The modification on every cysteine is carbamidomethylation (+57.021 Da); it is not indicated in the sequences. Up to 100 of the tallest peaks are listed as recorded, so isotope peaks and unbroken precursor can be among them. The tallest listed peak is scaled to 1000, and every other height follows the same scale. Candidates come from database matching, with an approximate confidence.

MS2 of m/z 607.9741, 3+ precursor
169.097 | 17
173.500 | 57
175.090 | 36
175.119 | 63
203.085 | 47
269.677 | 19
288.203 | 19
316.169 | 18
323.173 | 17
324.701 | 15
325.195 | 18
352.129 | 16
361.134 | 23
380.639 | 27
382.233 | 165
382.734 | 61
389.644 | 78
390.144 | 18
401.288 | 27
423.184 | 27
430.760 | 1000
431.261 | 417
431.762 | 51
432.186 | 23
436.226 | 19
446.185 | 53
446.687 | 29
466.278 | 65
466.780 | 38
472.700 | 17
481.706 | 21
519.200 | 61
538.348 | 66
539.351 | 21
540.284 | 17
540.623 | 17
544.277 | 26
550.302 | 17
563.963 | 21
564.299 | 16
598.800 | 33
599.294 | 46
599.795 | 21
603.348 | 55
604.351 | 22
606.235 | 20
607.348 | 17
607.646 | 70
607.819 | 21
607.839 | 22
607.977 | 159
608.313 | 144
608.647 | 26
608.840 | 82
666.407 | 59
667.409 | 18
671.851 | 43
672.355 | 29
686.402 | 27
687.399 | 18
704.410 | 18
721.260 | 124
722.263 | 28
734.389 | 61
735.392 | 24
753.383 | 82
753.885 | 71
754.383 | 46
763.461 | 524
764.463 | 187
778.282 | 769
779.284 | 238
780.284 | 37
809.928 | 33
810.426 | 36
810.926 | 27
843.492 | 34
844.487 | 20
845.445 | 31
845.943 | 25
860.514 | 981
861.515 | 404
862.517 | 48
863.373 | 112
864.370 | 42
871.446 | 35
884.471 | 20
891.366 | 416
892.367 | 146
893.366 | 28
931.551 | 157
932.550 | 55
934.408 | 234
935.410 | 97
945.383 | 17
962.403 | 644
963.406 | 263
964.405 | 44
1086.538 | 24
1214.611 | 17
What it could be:
1. RCSDSDGLAPPQHLIR 99%
PTMs: only the fixed ones | Explained intensity: 86% | Bond coverage: 12 of 15 | Organism: Homo sapiens
Explained peaks: {"169.097": "int AP", "175.119": "y1", "269.677": "y4²⁺", "288.203": "y2", "323.173": "int PPQ", "325.195": "y5-NH3²⁺", "352.129": "b6-H2O²⁺", "361.134": "b6²⁺", "380.639": "b7-H2O²⁺", "382.233": "y6²⁺", "382.734": "y6²⁺ 13C", "389.644": "b7²⁺", "390.144": "b7²⁺ 13C", "401.288": "y3", "430.760": "y7²⁺", "431.261": "y7²⁺ 13C", "431.762": "y7²⁺ 13C2", "446.185": "b8²⁺", "446.687": "b8²⁺ 13C", "466.278": "y8²⁺", "466.780": "y8²⁺ 13C", "472.700": "b9-H2O²⁺", "481.706": "b9²⁺", "519.200": "b4", "538.348": "y4", "539.351": "y4 13C", "606.235": "b5", "607.977": "precursor³⁺", "608.313": "precursor³⁺ 13C", "608.647": "precursor³⁺ 13C2", "666.407": "y5", "667.409": "y5 13C", "686.402": "int PPQHLI", "687.399": "int PPQHLI 13C", "721.260": "b6", "722.263": "b6 13C", "763.461": "y6", "764.463": "y6 13C", "778.282": "b7", "779.284": "b7 13C", "780.284": "b7 13C2", "843.492": "y7-NH3", "860.514": "y7", "861.515": "y7 13C", "862.517": "y7 13C2", "863.373": "a8", "864.370": "a8 13C", "891.366": "b8", "892.367": "b8 13C", "893.366": "b8 13C2", "931.551": "y8", "932.550": "y8 13C", "934.408": "a9", "935.410": "a9 13C", "945.383": "b9-NH3", "962.403": "b9", "963.406": "b9 13C", "964.405": "b9 13C2"}

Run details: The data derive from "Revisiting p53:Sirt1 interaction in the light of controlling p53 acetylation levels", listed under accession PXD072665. The sample comes from Homo sapiens. Sample details: material: recombinant acetylated p53 with Sirt1; genotype: p53 wild type (tetrameric), acetylated by p300; treatment: Sirt1 deacetylation with NAD+; time: 0 min after Sirt1 addition; extract: ArgC digest. MS2 fragmentation method: HCD.